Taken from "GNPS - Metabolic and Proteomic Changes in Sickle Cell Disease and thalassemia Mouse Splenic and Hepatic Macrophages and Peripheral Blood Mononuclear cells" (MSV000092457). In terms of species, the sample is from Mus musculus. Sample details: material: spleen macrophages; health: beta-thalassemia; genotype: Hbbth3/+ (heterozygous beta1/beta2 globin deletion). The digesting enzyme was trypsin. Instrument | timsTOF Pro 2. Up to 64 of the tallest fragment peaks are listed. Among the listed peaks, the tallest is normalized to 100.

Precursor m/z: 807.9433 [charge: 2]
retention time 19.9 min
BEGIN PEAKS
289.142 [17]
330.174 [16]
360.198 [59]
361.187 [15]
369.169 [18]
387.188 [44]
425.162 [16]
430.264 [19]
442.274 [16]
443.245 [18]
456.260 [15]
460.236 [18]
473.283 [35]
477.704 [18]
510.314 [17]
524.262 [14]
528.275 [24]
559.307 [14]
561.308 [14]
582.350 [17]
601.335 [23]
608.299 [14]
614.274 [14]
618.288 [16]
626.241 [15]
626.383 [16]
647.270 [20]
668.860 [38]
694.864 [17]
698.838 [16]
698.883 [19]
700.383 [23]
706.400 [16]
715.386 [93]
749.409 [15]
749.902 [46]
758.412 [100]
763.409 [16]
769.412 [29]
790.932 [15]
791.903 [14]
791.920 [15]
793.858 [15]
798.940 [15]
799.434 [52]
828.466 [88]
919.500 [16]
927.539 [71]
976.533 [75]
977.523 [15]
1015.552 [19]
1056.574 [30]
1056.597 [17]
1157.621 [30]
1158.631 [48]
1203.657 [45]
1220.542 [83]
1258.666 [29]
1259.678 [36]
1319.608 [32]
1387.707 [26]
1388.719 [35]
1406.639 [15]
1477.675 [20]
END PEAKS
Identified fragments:
m/z 360.198: y3
m/z 473.283: y4
m/z 601.335: y5
m/z 715.386: y6
m/z 828.466: y7
m/z 927.539: y8
m/z 1056.574: y9
m/z 1157.621: y10
m/z 1258.666: y11
m/z 1387.707: y12
m/z 758.412: y13++
m/z 559.307: b5
m/z 456.260: y4-NH3
m/z 749.409: y13-H2O++
m/z 749.902: y13-NH3++
m/z 769.412: b7-H2O
m/z 798.940: precursor-H2O++
m/z 799.434: precursor-NH3++
m/z 460.236: internal KETT
m/z 1259.678: y11 iso1
m/z 1388.719: y12 iso1
Peptide matches: {"VKETTEVINQLQGR": "99%"}
Chemical formula: C68H119N21O24 | Theoretical neutral mass: 1613.8737 Da | Error: -1.0 ppm | Backbone bonds with an ion: 11 of 13 | Protein: Nesprin-1 (Syne1, Q6ZWR6) | Residues: 5218-5231 | Protein's organism: Mus musculus | Order not shown by the fragments: Q12-R14